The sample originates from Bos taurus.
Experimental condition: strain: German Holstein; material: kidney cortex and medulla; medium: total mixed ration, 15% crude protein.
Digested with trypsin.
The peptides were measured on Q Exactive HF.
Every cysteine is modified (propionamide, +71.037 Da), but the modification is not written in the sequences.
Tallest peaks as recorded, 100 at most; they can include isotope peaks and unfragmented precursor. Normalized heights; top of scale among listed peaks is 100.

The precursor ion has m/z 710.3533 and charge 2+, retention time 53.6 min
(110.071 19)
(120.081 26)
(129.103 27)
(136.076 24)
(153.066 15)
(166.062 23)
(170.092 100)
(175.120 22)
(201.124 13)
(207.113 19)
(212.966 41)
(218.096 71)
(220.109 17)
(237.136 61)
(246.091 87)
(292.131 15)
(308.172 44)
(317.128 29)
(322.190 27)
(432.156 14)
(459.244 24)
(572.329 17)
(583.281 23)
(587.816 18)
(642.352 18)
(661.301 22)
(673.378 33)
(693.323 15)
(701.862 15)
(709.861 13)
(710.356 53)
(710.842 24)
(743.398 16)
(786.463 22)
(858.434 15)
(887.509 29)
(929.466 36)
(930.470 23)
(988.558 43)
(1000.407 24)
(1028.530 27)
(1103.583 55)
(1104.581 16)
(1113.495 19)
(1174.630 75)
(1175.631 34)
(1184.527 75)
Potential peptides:
- NMADTTLTLHFR (prob. 99%)
Mods: none
Chemical formula: C61H98N18O19S
Explained intensity: 48%
Backbone bonds with an ion: 10 of 11
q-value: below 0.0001
Observed mass: 1418.692 Da
Order not fixed by the main ion series: N1-M2
What each peak is:
175.12 → y1
322.19 → y2
459.24 → y3
572.33 → y4
673.38 → y5
786.46 → y6
887.51 → y7
988.56 → y8
1103.58 → y9
1174.63 → y10
587.82 → y10++
246.09 → b2
317.13 → b3
432.16 → b4
218.10 → a2
710.36 → parent++
110.07 → immonium H
120.08 → immonium F
1104.58 → y9 13C
1175.63 → y10 13C